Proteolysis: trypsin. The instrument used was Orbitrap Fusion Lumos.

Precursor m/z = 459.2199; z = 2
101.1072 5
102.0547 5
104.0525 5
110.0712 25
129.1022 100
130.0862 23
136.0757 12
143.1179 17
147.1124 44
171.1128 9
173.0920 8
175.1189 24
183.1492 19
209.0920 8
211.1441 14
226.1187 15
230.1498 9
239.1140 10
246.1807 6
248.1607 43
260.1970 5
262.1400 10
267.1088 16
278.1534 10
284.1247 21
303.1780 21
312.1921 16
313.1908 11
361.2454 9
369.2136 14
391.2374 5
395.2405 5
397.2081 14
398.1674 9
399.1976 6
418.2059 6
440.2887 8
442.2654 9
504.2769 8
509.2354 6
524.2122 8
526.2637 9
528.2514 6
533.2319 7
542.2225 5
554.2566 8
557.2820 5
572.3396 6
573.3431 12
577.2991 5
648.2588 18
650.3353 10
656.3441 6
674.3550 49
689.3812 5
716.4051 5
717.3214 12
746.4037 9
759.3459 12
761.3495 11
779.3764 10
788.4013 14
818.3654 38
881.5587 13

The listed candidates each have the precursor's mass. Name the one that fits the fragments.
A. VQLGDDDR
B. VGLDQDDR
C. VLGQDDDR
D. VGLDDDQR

VGLDDDQR, choice D. b and y ion matches: 2 for A, 5 for B, 3 for C and 7 for D.

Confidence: near certain
Annotated peaks:
| m/z | ion |
|---|---|
| 175.1189 | y1 +R |
| 303.1780 | y2 +Q |
| 418.2059 | y3 +D |
| 533.2319 | y4 +D |
| 648.2588 | y5 +D |
| 761.3495 | y6 +L |
| 818.3654 | y7 +G |
| 129.1022 | a2 |
Probably mixed in: KNPADIMK (2+, m/z 458.75): y1 147.1124, y2 278.1534, y3 391.2374, b5 526.2637, y5 577.2991, y6 674.3550, y7 788.4013